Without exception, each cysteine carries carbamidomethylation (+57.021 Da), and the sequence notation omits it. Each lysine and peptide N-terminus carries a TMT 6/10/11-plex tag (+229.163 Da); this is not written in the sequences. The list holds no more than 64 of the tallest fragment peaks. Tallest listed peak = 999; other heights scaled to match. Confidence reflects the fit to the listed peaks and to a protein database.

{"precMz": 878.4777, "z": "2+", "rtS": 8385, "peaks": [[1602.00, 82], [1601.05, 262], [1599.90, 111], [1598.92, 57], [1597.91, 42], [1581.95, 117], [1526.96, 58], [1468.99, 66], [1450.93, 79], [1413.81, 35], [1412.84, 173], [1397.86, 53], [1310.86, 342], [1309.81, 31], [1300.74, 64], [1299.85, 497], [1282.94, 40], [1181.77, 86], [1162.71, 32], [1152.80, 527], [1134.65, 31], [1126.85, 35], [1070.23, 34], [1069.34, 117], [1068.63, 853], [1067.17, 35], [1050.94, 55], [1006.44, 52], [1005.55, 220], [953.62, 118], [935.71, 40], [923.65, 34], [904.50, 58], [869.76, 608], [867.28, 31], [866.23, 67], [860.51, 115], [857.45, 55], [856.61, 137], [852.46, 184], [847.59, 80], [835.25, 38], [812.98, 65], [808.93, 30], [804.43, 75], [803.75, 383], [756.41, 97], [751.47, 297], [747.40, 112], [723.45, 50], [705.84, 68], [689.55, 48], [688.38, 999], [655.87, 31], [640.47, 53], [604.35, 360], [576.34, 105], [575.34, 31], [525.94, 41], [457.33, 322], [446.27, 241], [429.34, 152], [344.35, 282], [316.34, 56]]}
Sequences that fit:
- NLFFTTDLESAIR [99%]
PTMs: only the fixed ones | Formula: C77[13C]4H127N18[15N]O24 | Calculated mass: 1754.9406 Da | Mass error: +0.1 ppm | Share of listed intensity explained: 78% | Cleavages seen: 12 of 12 | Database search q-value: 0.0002 | Protein match: UDP-glucose 6-dehydrogenase (PAPYR_8989, A0ABQ8U9G9) | Protein positions: 72-84 | Precursor neutral mass: 1754.941 Da | Residues the ladder does not order: none
Fragment matches:
688.38 y6
1068.63 b7
869.76 precursor-H2O²⁺
1152.80 y10
1299.85 y11
803.75 y7
604.35 b3
1310.86 b9
457.33 b2
751.47 b4
344.35 b1
446.27 y4
1005.55 y9
852.46 b5
1412.84 y12
429.34 a2 or y4-NH3
953.62 b6
1581.95 b12
576.34 a3
1181.77 b8
1450.93 b11-H2O
1468.99 b11
1300.74 y11 13C
904.50 y8
316.34 a1
1397.86 b10
1006.44 y9 13C
723.45 a4
689.55 y6 13C
935.71 b6-H2O
1413.81 y12 13C
1134.65 y10-H2O
575.34 y5

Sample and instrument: Species: Paratrimastix pyriformis. Recorded for this sample: material: cells; tmt channels: differential centrifugation subcellular fractions (LOPIT). Protease used: trypsin. For these measurements the instrument was Orbitrap Fusion and fragmentation was done by CID. The fragment scans are low resolution (about ±0.5 m/z).